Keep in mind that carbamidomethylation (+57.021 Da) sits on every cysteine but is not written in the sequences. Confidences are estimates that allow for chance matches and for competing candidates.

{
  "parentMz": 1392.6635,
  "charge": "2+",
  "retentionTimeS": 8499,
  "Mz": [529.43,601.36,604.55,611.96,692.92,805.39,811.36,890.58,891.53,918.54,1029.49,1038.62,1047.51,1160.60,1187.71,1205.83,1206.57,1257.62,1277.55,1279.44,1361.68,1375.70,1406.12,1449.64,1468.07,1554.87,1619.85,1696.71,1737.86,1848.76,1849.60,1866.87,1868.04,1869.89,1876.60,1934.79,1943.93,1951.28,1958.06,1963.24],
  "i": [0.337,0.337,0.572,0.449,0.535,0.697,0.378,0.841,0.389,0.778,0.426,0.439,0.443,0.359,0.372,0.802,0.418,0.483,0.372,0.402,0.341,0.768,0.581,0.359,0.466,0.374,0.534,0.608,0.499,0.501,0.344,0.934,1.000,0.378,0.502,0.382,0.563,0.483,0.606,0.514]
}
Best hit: [Gln->pyro-Glu]-QFSSCVLIECGDSLDSINATSSAIVK 90%
Mods: cyclisation to pyroglutamate on the N-terminus | Explained intensity: 40% | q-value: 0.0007 | Protein match: Ribonucleoside-diphosphate reductase 1 subunit alpha (nrdA, P00452) | Position in protein: 221-246 | Measured neutral mass: 2783.312 Da | Residues the ladder does not order: Q1-L7, C10-D12, S13-L14, D15-I17, N18-T20, S21-K26
Matched peaks:
mz,ion
604.55,y6
805.39,b7
890.58,y9
891.53,y9+i
918.54,b8
1029.49,b9-H2O
1047.51,b9
1205.83,y12
1361.68,b12-H2O
1406.12,y14
1737.86,y17
1866.87,y18
1868.04,y18+i

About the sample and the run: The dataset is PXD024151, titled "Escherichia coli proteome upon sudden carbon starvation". In terms of species, the sample is from Escherichia coli. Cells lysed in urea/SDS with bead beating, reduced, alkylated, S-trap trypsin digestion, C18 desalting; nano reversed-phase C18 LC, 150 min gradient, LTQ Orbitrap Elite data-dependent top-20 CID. Sample details: material: cells. Proteolysis was carried out with trypsin. Spectra were recorded on LTQ Orbitrap Elite using CID fragmentation. Low-resolution MS/MS; allow 0.5 m/z on fragment masses.